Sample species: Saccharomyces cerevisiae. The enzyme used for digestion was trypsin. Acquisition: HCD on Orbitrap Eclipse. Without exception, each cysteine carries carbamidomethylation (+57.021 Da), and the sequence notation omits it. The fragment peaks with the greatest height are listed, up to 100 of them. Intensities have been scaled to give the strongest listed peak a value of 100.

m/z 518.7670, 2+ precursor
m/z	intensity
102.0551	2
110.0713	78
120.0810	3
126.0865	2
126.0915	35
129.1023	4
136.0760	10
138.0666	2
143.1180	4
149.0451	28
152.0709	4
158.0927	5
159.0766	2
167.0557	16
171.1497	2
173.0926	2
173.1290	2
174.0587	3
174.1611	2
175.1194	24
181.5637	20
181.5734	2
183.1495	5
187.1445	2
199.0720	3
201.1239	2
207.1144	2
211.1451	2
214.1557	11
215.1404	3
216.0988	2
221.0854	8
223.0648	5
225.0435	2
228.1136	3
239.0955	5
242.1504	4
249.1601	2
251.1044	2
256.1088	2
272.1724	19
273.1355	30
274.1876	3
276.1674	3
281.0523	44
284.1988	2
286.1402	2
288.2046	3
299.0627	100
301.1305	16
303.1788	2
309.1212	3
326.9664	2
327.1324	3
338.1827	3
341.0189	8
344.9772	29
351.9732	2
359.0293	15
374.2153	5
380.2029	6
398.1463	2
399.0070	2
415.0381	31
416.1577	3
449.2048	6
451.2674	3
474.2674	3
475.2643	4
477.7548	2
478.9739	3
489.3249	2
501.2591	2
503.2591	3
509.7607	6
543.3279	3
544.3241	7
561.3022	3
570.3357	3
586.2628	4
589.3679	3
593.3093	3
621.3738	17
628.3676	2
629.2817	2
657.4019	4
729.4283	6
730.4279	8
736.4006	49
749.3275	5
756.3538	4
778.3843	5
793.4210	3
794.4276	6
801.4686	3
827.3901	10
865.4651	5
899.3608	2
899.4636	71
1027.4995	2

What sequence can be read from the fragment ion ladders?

The precursor has m/z 518.7670 and charge 2+, which gives a neutral mass of 1035.519 Da.

y fragments, read from the C-terminus, starting with one water and one proton (19.018):
y1 175.1194: +156.1016 = R
y2 288.2046: +113.0852 = L/I
y3 451.2674: +163.0628 = Y
y(n) 621.3738: +170.1064 = a gap (could be A + V, or G + L/I, in either order)
y(n) 736.4006: +115.0268 = D
y(n) 899.4636: +163.0630 = Y
From the last y ion up to MH+: 137.06 = H

The b ladder begins at 1.007 (a proton) and is read from the N-terminus:
b2 301.1305: +300.1232 = a gap (could be H + Y, or N + W, in either order)
b3 416.1577: +115.0272 = D
b(n) 586.2628: +170.1051 = a gap (could be A + V, or G + L/I, in either order)
b(n) 749.3275: +163.0647 = Y
Gap from the last b ion to MH+ - H2O: 269.19 = a gap (could be L/I + R, in either order)

Sequence with mass gaps: HYD[170.1051]YLR. L stands for leucine or isoleucine, which have the same mass.

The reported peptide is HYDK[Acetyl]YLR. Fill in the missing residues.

The gap of 170.1051 is K[Acetyl], calculated 170.106.
The whole peptide comes to 1035.514 Da, against 1035.519 measured.

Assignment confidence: confident, 99%
What each peak is: 110.0713 -> H immonium; 126.0915 -> K(ac)-NH3 immonium; 136.0760 -> Y immonium; 143.1180 -> K(ac) immonium; 158.0927 -> y1-NH3; 175.1194 -> y1; 273.1355 -> a2; 288.2046 -> y2; 301.1305 -> b2; 398.1463 -> b3-H2O; 416.1577 -> b3; 449.2048 -> int YDK[Acetyl]; 451.2674 -> y3; 509.7607 -> p-H2O^2; 586.2628 -> b4; 621.3738 -> y4; 736.4006 -> y5; 749.3275 -> b5; 899.4636 -> y6